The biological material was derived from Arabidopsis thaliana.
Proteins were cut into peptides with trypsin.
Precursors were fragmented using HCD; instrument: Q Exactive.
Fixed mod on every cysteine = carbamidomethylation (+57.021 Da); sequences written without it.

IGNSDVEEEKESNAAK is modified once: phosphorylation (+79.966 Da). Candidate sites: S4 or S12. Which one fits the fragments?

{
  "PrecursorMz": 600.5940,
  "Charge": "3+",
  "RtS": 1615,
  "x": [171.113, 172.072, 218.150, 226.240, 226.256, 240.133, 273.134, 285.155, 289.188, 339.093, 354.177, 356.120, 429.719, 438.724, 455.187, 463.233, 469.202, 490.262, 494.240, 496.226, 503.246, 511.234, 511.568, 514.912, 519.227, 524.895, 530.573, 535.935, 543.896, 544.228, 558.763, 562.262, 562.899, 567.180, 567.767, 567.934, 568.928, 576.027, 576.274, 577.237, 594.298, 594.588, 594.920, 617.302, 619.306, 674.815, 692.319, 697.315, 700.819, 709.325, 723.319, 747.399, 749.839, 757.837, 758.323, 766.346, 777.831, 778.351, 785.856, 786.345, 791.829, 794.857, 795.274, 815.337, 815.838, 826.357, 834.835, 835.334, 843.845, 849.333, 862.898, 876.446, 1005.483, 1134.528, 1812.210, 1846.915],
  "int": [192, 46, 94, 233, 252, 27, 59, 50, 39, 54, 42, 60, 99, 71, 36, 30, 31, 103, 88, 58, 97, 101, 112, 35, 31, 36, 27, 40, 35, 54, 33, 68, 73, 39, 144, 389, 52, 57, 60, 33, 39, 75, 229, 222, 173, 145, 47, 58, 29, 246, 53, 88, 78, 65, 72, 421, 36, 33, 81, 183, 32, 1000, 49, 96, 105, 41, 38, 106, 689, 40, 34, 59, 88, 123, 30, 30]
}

The peptide is IGNS(ph)DVEEEKESNAAK, with the modification on S4. Putting the modification on S4 matches y11 2+ at 617.302, y6 at 619.306 and y12 2+ at 674.815; putting it on S12 does not.

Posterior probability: 99%
What each peak is:
m/z 218.150: y2
m/z 289.188: y3
m/z 490.262: y5
m/z 619.306: y6
m/z 747.399: y7
m/z 876.446: y8
m/z 438.724: y8 2+
m/z 1005.483: y9
m/z 503.246: y9 2+
m/z 1134.528: y10
m/z 567.767: y10 2+
m/z 617.302: y11 2+
m/z 674.815: y12 2+
m/z 815.337: y14 2+
m/z 543.896: y14 3+
m/z 843.845: y15 2+
m/z 562.899: y15 3+
m/z 171.113: b2
m/z 285.155: b3
m/z 567.180: b5
m/z 429.719: y8-H2O 2+
m/z 494.240: y9-H2O 2+
m/z 558.763: y10-H2O 2+
m/z 709.325: y13-H3PO4 2+
m/z 766.346: y14-H3PO4 2+
m/z 794.857: y15-H3PO4 2+
m/z 834.835: y15-H2O 2+
m/z 835.334: y15-NH3 2+
m/z 354.177: b4-H3PO4
m/z 469.202: b5-H3PO4
m/z 697.315: b7-H3PO4
m/z 826.357: b8-H3PO4
m/z 778.351: b15-H3PO4 2+
m/z 567.934: prec-H3PO4 3+
m/z 594.588: prec-H2O 3+
m/z 594.920: prec-NH3 3+
m/z 172.072: int(GN)
m/z 544.228: y14 3+ isotope
m/z 815.838: y14 2+ isotope